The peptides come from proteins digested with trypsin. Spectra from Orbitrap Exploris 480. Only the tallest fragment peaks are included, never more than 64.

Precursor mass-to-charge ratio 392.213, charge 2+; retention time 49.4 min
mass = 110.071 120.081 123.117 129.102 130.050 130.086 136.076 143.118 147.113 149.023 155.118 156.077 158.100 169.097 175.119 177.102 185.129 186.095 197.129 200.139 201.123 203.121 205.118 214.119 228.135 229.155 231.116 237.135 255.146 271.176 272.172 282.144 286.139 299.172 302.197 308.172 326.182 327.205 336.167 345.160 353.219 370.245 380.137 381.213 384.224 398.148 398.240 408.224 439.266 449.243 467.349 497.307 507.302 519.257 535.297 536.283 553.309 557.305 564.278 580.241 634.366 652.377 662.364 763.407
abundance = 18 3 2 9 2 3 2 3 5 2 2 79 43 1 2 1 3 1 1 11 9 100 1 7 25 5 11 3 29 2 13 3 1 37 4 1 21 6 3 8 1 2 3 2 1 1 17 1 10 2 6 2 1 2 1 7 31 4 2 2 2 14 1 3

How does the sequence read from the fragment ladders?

Charge 2+ and m/z 392.213 put the neutral mass of the precursor at 782.411 Da.

With water plus a proton (19.018) as the starting point, the y ladder from the C-terminus reads:
y1 156.077: +137.059 = H
y2 255.146: +99.069 = V
y3 326.182: +71.036 = A
y4 439.266: +113.084 = L/I
y5 553.309: +114.043 = N
y6 652.377: +99.068 = V
Between the last y ion and the whole peptide (MH+): 131.04 = M

From a start of one proton (1.007), the b ions read from the N-terminal end:
b2 231.116: +230.109 = maybe E + T, or M + V; order not shown
b3 345.160: +114.044 = N

The peptide that matches is MVNIAVH, with a calculated mass of 782.411 Da. The ladders do not distinguish L from I.

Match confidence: 0.99
Interpreted peaks:
- y1, 156.077
- y2, 255.146
- y3, 326.182
- y4, 439.266
- y5, 553.309
- y6, 652.377
- b2, 231.116
- b3, 345.160
- y2-H2O, 237.135
- y3-H2O, 308.172
- y5-NH3, 536.283
- a2, 203.121
- internal-IA, 185.129
- internal-NI-CO, 200.139
- internal-VN, 214.119
- internal-NI, 228.135
- internal-NIA, 299.172
- internal-VNI, 327.205
- internal-VNIA, 398.240
- immonium H, 110.071